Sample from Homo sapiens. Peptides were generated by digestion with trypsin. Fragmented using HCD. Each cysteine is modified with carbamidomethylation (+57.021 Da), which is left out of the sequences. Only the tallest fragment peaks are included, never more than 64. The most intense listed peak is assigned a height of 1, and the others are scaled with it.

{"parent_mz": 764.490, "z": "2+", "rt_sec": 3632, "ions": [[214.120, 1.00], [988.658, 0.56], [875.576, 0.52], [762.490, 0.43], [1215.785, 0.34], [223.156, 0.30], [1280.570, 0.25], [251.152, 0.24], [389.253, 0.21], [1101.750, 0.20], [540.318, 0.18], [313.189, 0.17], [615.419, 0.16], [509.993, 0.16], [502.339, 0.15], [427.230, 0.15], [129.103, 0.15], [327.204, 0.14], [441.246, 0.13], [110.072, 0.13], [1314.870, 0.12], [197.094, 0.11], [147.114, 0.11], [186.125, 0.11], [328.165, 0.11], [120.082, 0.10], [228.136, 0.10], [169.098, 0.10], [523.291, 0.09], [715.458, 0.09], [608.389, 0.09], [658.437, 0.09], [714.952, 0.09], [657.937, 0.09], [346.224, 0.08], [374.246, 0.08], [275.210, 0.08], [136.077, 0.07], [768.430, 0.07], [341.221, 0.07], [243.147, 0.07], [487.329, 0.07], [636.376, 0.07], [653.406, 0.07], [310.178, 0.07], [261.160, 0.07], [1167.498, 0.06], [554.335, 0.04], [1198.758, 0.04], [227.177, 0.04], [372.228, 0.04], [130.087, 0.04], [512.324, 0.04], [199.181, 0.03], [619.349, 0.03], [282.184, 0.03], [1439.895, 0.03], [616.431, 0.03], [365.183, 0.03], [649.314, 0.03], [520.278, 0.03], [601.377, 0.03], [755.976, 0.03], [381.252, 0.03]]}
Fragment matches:
147.114: y1
275.210: y2
389.253: y3
502.339: y4
615.419: y5
762.490: y6
875.576: y7
988.658: y8
1101.750: y9
1215.785: y10
608.389: y10++
1314.870: y11
657.937: y11++
714.952: y12++
214.120: b2
313.189: b3
427.230: b4
540.318: b5
653.406: b6
129.103: y1-H2O
130.087: y1-NH3
372.228: y3-NH3
1198.758: y10-NH3
197.094: b2-NH3
523.291: b5-NH3
636.376: b6-NH3
186.125: a2
512.324: a5
755.976: p-NH3++
199.181: LL-CO internal
227.177: LL internal
228.136: NL internal
243.147: NK internal
261.160: IF internal
327.204: VNL internal
328.165: NVN internal
341.221: NLL internal
374.246: LIF internal
441.246: NVNL internal
487.329: LLIF internal
120.082: Imm-F
658.437: y11++ isotope
715.458: y12++ isotope
Matches:
  VNVNLLIFLLNKK [high, 99%]
Modifications: none | Chemical formula: C73H126N18O17 | Matched intensity: 78% | Neutral mass: 1526.965 Da